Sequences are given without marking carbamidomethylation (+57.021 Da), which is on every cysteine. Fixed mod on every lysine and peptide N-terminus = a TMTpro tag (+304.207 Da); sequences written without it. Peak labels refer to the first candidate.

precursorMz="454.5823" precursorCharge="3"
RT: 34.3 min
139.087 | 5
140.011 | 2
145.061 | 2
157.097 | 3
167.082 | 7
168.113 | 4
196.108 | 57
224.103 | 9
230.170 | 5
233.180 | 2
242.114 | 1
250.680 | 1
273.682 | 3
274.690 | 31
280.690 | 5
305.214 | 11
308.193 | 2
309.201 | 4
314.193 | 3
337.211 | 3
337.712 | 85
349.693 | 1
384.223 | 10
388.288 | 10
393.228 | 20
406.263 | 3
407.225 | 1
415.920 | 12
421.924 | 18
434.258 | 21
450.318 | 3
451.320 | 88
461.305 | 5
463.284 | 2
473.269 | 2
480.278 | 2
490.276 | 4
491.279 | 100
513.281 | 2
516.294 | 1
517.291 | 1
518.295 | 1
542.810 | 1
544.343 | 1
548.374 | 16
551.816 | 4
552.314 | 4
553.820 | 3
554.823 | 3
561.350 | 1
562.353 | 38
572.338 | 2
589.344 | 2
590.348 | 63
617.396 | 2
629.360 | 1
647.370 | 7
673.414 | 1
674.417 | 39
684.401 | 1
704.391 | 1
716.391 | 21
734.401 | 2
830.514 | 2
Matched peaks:
- y1, 451.32
- y2, 548.37
- y2 2+, 274.69
- b1, 434.26
- b2, 491.28
- b3, 590.35
- b4, 647.37
- y3-H3PO4, 617.40
- y3-H3PO4 2+, 309.20
- y4-H3PO4, 674.42
- y4-H3PO4 2+, 337.71
- y6-H3PO4, 830.51
- b2-H2O, 473.27
- b3-H2O, 572.34
- b4-H2O, 629.36
- b5-H3PO4, 716.39
- a1, 406.26
- a2, 463.28
- a3, 562.35
- p-H3PO4 3+, 421.92
- GV internal, 157.10
- cleaved tag, 305.21
Suggested sequence: EGVGS(+79.97)PK (confidence 0.98)
PTMs: phosphorylation on S5
Precursor mass error: +0.1 ppm
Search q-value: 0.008
Protein's organism: Homo sapiens

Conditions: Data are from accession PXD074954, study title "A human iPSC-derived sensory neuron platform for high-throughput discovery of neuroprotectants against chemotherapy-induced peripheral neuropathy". Organism: Homo sapiens. The study builds a human iPSC-derived sensory neuron model of paclitaxel-induced axon degeneration and screens kinase inhibitors for neuroprotection, identifying STE20 kinases (MAP4K4, MINK1, TNIK) as targets. This dataset holds the 24 high-pH reversed-phase fractions of one TMTpro 18plex phosphoproteome multiplex, in which the compared conditions are mixed within each run. The protein sample was treated with trypsin for digestion. Fragment spectra were generated by HCD and measured on Orbitrap Ascend.